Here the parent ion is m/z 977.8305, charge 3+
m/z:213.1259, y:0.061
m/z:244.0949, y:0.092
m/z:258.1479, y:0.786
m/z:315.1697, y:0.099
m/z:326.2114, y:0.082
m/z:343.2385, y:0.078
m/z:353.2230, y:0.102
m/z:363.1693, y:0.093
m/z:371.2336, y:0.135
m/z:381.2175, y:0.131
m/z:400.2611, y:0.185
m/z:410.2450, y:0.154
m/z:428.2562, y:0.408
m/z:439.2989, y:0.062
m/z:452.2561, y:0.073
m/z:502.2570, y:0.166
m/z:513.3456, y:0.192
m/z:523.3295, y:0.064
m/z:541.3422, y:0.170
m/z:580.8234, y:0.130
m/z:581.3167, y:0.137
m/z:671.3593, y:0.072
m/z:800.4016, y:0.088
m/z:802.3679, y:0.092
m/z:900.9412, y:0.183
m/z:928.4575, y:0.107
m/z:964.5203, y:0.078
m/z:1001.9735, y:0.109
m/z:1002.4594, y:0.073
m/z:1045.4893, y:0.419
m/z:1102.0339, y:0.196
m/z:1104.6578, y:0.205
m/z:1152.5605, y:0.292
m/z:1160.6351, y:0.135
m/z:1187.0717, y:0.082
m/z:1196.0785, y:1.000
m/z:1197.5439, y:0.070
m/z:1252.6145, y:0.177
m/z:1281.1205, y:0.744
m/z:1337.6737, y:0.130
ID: SGLLGISTISSDMRDLEEVQETNTHAK 90%
Elemental formula: C121H203N35O47S
Precursor error: +13.8 ppm
Intensity explained: 77%
Precursor neutral mass: 2930.470 Da
Ion assignments: b3 258.1479, a4 343.2385, b4-H2O 353.2230, b4 371.2336, a5 400.2611, b5-H2O 410.2450, b5 428.2562, a6 513.3456, b6-H2O 523.3295, b6 541.3422, y6 671.3593, y7 800.4016, y15++ 900.9412, y8 928.4575, y17++ 1001.9735, y18++ 1045.4893, y19++ 1102.0339, y20++ 1152.5605, y21-H2O++ 1187.0717, y21++ 1196.0785, y22++ 1252.6145, y23++ 1281.1205, y24++ 1337.6737

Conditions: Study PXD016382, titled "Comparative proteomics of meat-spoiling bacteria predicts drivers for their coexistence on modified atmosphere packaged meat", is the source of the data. The sample: material: bacterial cells; medium: meat simulation medium; time: exponential growth phase. Digestion was done with trypsin. Instrument: Q Exactive HF-X (fragmentation by HCD).